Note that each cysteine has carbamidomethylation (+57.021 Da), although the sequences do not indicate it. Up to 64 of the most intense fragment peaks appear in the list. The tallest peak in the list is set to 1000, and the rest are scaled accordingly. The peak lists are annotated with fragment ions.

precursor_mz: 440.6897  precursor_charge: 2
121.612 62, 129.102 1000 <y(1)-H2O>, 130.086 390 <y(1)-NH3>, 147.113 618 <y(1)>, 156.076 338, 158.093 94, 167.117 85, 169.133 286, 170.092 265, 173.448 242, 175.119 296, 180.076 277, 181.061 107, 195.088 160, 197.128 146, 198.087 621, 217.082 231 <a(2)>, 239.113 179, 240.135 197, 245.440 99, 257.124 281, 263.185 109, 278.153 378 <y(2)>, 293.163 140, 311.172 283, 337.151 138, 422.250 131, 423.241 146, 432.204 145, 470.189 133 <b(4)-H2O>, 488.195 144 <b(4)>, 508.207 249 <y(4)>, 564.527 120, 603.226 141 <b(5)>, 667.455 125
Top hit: DEKDDMK (prob. 0.95)
Intensity explained: 39% | Source protein: Protein LLP homolog (LLPH, Q9BRT6) | Residues: 68-74 | Taxon: Homo sapiens | Observed mass: 879.365 Da | Order taken from the database: D1-K3

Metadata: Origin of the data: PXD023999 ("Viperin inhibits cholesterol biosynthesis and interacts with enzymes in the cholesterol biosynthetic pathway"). The sample was obtained from Homo sapiens. Conditions of this sample: strain: HEK293T; material: cells; genotype: 3x-FLAG-viperin overexpression; treatment: anti-FLAG pull-down; extract: anti-FLAG immunoprecipitation. The proteins had been digested by trypsin. MS/MS on Orbitrap Fusion, fragmentation by HCD.